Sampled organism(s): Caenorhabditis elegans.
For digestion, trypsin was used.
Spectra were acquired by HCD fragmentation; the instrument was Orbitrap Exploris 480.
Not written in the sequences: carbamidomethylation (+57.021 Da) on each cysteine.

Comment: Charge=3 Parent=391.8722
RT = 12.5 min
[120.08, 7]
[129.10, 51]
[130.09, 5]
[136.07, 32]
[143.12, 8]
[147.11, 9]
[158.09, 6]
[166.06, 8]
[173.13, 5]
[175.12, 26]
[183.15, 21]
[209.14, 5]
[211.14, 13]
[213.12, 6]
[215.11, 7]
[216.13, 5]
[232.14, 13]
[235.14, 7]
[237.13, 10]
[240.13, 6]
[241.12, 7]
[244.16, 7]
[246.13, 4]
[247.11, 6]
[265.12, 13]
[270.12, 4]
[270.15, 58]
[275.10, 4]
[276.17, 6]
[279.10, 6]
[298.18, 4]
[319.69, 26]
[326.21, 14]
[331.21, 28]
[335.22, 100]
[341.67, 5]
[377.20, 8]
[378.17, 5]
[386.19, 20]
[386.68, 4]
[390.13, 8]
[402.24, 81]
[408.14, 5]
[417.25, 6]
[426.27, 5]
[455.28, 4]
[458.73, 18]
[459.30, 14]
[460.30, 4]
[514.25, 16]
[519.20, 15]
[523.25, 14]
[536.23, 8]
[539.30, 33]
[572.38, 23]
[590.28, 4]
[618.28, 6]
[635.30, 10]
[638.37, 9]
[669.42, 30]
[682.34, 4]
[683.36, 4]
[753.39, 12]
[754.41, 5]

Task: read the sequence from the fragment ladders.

The precursor ion (m/z 391.8722, charge 3+) has a neutral mass of 1172.595 Da.

Starting from water plus a proton (19.018), the y series reads from the C-terminus:
y1 175.12: +156.10 = R
y2 232.14: +57.02 = G
y3 331.21: +99.07 = V
y4 402.24: +71.03 = A
y5 539.30: +137.06 = H
y6 638.37: +99.07 = V
y7 753.39: +115.02 = D
Mass difference, last y ion to MH+: 420.21 = residues left unassigned

b ions, from the N-terminus, starting at a proton (1.007):
b(n) 536.23: +535.22 = residues left unassigned
b(n) 635.30: +99.07 = V

The steps fix <420.21>DVHAVGR, where a mass stands for residues that they leave open.

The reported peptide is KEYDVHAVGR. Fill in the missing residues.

- KEY: calculated 420.201, observed 420.21
The whole peptide comes to 1172.594 Da, against 1172.595 measured.

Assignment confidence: 0.99
Fragment annotation: immonium Y 136.07, y1-NH3 158.09, y1 175.12, internal-VH-CO 209.14, y2-NH3 215.11, y2 232.14, internal-VH 237.13, b2-H2O 240.13, b2-NH3 241.12, y5^2 270.15, internal-YD 279.10, y6^2 319.69, y3 331.21, y7^2 377.20, b6-NH3^2 378.17, precursor-NH3^3 386.19, b6^2 386.68, internal-EYD-H2O 390.13, y4 402.24, internal-EYD 408.14, y8^2 458.73, y9-H2O^2 514.25, b4-NH3 519.20, y9^2 523.25, b4 536.23, y5 539.30, b5-NH3 618.28, b5 635.30, y6 638.37, y7 753.39